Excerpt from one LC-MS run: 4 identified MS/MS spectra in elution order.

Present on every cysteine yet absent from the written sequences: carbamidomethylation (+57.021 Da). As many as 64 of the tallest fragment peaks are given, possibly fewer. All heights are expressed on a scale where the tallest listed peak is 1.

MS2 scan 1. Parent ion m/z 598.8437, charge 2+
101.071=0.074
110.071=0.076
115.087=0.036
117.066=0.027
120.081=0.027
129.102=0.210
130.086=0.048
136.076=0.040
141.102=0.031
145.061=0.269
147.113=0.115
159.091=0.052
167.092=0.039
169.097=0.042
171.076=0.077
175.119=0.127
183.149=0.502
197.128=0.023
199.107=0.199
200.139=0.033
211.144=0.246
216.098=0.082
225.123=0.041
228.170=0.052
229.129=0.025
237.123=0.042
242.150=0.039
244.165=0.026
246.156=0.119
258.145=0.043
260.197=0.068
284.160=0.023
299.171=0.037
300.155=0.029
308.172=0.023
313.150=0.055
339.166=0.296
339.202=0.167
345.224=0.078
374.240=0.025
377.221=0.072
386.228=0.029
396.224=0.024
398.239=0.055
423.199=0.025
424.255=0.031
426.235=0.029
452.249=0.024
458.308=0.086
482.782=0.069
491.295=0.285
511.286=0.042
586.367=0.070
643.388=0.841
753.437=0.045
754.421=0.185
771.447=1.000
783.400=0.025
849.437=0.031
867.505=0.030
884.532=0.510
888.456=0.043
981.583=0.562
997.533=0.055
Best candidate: SGAPLQGQLVAR
Certainty: confident
PTMs: none
Fragment matches:
101.071=0.074 "imm(Q)"
110.071=0.076 "?"
115.087=0.036 "?"
117.066=0.027 "a2"
120.081=0.027 "?"
129.102=0.210 "?"
130.086=0.048 "?"
136.076=0.040 "?"
141.102=0.031 "int(AP-CO)"
145.061=0.269 "b2"
147.113=0.115 "?"
159.091=0.052 "?"
167.092=0.039 "?"
169.097=0.042 "int(AP)"
171.076=0.077 "?"
175.119=0.127 "y1"
183.149=0.502 "int(PL-CO)"
197.128=0.023 "?"
199.107=0.199 "?"
200.139=0.033 "?"
211.144=0.246 "int(PL)"
216.098=0.082 "b3"
225.123=0.041 "?"
228.170=0.052 "?"
229.129=0.025 "y2-NH3"
237.123=0.042 "?"
242.150=0.039 "int(LQ)"
244.165=0.026 "?"
246.156=0.119 "y2"
258.145=0.043 "?"
260.197=0.068 "?"
284.160=0.023 "?"
299.171=0.037 "int(LQG)"
300.155=0.029 "?"
308.172=0.023 "?"
313.150=0.055 "b4"
339.166=0.296 "?"
339.202=0.167 "int(PLQ)"
345.224=0.078 "y3"
374.240=0.025 "?"
377.221=0.072 "?"
386.228=0.029 "y7 2+"
396.224=0.024 "int(PLQG)"
398.239=0.055 "a5"
423.199=0.025 "?"
424.255=0.031 "?"
426.235=0.029 "b5"
452.249=0.024 "?"
458.308=0.086 "y4"
482.782=0.069 "y9-NH3 2+"
491.295=0.285 "y9 2+"
511.286=0.042 "?"
586.367=0.070 "y5"
643.388=0.841 "y6"
753.437=0.045 "?"
754.421=0.185 "y7-NH3"
771.447=1.000 "y7"
783.400=0.025 "?"
849.437=0.031 "?"
867.505=0.030 "y8-NH3"
884.532=0.510 "y8"
888.456=0.043 "?"
981.583=0.562 "y9"
997.533=0.055 "?"

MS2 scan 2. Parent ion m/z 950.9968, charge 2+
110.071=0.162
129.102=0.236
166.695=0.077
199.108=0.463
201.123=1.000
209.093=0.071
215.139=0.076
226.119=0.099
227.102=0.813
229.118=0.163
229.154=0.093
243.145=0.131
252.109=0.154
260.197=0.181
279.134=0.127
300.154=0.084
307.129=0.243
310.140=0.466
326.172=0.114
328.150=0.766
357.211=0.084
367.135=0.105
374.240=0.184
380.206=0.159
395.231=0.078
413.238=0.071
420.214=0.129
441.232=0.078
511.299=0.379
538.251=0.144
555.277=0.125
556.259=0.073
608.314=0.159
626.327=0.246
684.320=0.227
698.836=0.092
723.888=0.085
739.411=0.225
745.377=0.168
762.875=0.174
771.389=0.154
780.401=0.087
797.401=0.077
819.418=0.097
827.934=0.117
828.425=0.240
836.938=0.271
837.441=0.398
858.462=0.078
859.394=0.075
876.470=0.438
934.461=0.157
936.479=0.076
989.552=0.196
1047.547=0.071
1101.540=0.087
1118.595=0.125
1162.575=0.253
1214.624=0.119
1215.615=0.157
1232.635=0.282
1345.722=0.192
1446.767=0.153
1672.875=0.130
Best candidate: DLPETLNELHLDHNKI
Certainty: confident
PTMs: none
Fragment matches:
110.071=0.162 "imm(H)"
129.102=0.236 "?"
166.695=0.077 "?"
199.108=0.463 "int(PE-CO)"
201.123=1.000 "a2"
209.093=0.071 "int(PE-H2O)"
215.139=0.076 "int(TL)"
226.119=0.099 "?"
227.102=0.813 "int(PE)"
229.118=0.163 "b2"
229.154=0.093 "?"
243.145=0.131 "int(NK)"
252.109=0.154 "int(HN)"
260.197=0.181 "y2"
279.134=0.127 "?"
300.154=0.084 "?"
307.129=0.243 "?"
310.140=0.466 "int(PET-H2O)"
326.172=0.114 "b3"
328.150=0.766 "int(PET)"
357.211=0.084 "y3-NH3"
367.135=0.105 "int(DHN)"
374.240=0.184 "y3"
380.206=0.159 "int(HNK)"
395.231=0.078 "?"
413.238=0.071 "?"
420.214=0.129 "?"
441.232=0.078 "int(LPET)"
511.299=0.379 "y4"
538.251=0.144 "b5-H2O"
555.277=0.125 "int(PETLN)"
556.259=0.073 "b5"
608.314=0.159 "y5-H2O"
626.327=0.246 "y5"
684.320=0.227 "int(PETLNE)"
698.836=0.092 "?"
723.888=0.085 "y12 2+"
739.411=0.225 "y6"
745.377=0.168 "?"
762.875=0.174 "?"
771.389=0.154 "?"
780.401=0.087 "?"
797.401=0.077 "?"
819.418=0.097 "?"
827.934=0.117 "y14-H2O 2+"
828.425=0.240 "y14-NH3 2+"
836.938=0.271 "y14 2+"
837.441=0.398 "y14 2+ isotope"
858.462=0.078 "y7-H2O"
859.394=0.075 "?"
876.470=0.438 "y7"
934.461=0.157 "?"
936.479=0.076 "?"
989.552=0.196 "y8"
1047.547=0.071 "?"
1101.540=0.087 "?"
1118.595=0.125 "y9"
1162.575=0.253 "b10"
1214.624=0.119 "y10-H2O"
1215.615=0.157 "y10-NH3"
1232.635=0.282 "y10"
1345.722=0.192 "y11"
1446.767=0.153 "y12"
1672.875=0.130 "y14"

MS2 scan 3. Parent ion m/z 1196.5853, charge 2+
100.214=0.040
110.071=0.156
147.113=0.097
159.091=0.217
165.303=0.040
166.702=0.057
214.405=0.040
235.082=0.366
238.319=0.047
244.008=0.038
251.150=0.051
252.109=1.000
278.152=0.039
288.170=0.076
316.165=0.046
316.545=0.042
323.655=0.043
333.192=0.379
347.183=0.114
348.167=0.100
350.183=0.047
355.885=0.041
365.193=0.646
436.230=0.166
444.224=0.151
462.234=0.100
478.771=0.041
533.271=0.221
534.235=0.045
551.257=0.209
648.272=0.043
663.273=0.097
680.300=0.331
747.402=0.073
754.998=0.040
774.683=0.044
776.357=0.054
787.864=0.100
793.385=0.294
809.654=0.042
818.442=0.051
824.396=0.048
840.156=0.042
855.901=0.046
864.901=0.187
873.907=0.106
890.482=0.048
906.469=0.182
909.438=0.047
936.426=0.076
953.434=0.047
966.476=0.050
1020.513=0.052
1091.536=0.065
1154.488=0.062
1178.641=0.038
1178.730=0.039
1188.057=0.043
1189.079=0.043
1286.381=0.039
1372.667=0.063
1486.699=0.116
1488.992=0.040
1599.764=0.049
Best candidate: NHLADELINSGHSDAATIAEWK
Certainty: confident
PTMs: none
Fragment matches:
100.214=0.040 "?"
110.071=0.156 "imm(H)"
147.113=0.097 "y1"
159.091=0.217 "imm(W)"
165.303=0.040 "?"
166.702=0.057 "?"
214.405=0.040 "?"
235.082=0.366 "b2-NH3"
238.319=0.047 "?"
244.008=0.038 "?"
251.150=0.051 "int(HL)"
252.109=1.000 "b2"
278.152=0.039 "?"
288.170=0.076 "?"
316.165=0.046 "y2-NH3"
316.545=0.042 "?"
323.655=0.043 "?"
333.192=0.379 "y2"
347.183=0.114 "b3-H2O"
348.167=0.100 "b3-NH3"
350.183=0.047 "?"
355.885=0.041 "?"
365.193=0.646 "b3"
436.230=0.166 "b4"
444.224=0.151 "y3-H2O"
462.234=0.100 "y3"
478.771=0.041 "?"
533.271=0.221 "y4"
534.235=0.045 "b5-NH3"
551.257=0.209 "b5"
648.272=0.043 "?"
663.273=0.097 "b6-NH3"
680.300=0.331 "b6"
747.402=0.073 "y6"
754.998=0.040 "?"
774.683=0.044 "?"
776.357=0.054 "b7-NH3"
787.864=0.100 "b15 2+"
793.385=0.294 "b7"
809.654=0.042 "?"
818.442=0.051 "y7"
824.396=0.048 "?"
840.156=0.042 "?"
855.901=0.046 "?"
864.901=0.187 "b17-H2O 2+"
873.907=0.106 "b17 2+"
890.482=0.048 "?"
906.469=0.182 "b8"
909.438=0.047 "?"
936.426=0.076 "?"
953.434=0.047 "?"
966.476=0.050 "?"
1020.513=0.052 "b9"
1091.536=0.065 "y10"
1154.488=0.062 "?"
1178.641=0.038 "?"
1178.730=0.039 "?"
1188.057=0.043 "parent-NH3 2+"
1189.079=0.043 "?"
1286.381=0.039 "?"
1372.667=0.063 "?"
1486.699=0.116 "y14"
1488.992=0.040 "?"
1599.764=0.049 "y15"

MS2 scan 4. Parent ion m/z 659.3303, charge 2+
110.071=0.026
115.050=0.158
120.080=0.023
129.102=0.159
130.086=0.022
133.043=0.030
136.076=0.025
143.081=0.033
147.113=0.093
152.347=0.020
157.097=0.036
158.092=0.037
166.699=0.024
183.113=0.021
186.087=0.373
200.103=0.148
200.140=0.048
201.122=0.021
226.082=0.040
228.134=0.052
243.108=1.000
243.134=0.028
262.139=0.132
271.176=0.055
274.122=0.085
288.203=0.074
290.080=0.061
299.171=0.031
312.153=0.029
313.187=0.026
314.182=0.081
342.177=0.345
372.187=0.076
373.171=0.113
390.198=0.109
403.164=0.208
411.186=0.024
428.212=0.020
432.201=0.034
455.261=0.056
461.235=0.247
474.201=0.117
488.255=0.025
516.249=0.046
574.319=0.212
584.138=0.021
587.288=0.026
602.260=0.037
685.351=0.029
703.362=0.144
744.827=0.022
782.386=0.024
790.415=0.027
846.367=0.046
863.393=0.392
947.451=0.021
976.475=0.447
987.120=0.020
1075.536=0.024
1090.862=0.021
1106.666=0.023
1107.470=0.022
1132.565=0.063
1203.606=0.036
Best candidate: (carb)-AAGVLCELAQDK
Certainty: confident
PTMs: carbamylation on the N-terminus
Fragment matches:
110.071=0.026 "?"
115.050=0.158 "b1"
120.080=0.023 "?"
129.102=0.159 "y1-H2O"
130.086=0.022 "y1-NH3"
133.043=0.030 "imm(C(cam))"
136.076=0.025 "?"
143.081=0.033 "?"
147.113=0.093 "y1"
152.347=0.020 "?"
157.097=0.036 "int(GV)"
158.092=0.037 "a2"
166.699=0.024 "?"
183.113=0.021 "?"
186.087=0.373 "b2"
200.103=0.148 "int(AQ)"
200.140=0.048 "?"
201.122=0.021 "?"
226.082=0.040 "?"
228.134=0.052 "int(AGV)"
243.108=1.000 "b3"
243.134=0.028 "int(EL)"
262.139=0.132 "y2"
271.176=0.055 "?"
274.122=0.085 "int(LC)"
288.203=0.074 "?"
290.080=0.061 "int(CE)"
299.171=0.031 "?"
312.153=0.029 "?"
313.187=0.026 "int(LAQ)"
314.182=0.081 "a4"
342.177=0.345 "b4"
372.187=0.076 "y3-H2O"
373.171=0.113 "y3-NH3"
390.198=0.109 "y3"
403.164=0.208 "int(LCE)"
411.186=0.024 "?"
428.212=0.020 "int(LAQD)"
432.201=0.034 "y7 2+"
455.261=0.056 "b5"
461.235=0.247 "y4"
474.201=0.117 "int(CELA)"
488.255=0.025 "?"
516.249=0.046 "int(LCEL)"
574.319=0.212 "y5"
584.138=0.021 "?"
587.288=0.026 "?"
602.260=0.037 "?"
685.351=0.029 "y6-H2O"
703.362=0.144 "y6"
744.827=0.022 "?"
782.386=0.024 "?"
790.415=0.027 "?"
846.367=0.046 "y7-NH3"
863.393=0.392 "y7"
947.451=0.021 "?"
976.475=0.447 "y8"
987.120=0.020 "?"
1075.536=0.024 "y9"
1090.862=0.021 "?"
1106.666=0.023 "?"
1107.470=0.022 "?"
1132.565=0.063 "y10"
1203.606=0.036 "y11"

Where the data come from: Sample source (organism): Homo sapiens. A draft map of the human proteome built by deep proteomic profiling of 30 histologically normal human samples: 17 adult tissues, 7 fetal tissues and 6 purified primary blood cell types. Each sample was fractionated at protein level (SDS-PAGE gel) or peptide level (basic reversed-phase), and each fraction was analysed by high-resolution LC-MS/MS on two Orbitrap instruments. Conditions of this sample: clinical group: histologically normal; time: adult; material: lung; extract: basic reversed-phase peptide fractionation; method: basic reversed-phase fractionation, LTQ Orbitrap Velos; fraction: 06. Fragmentation = HCD.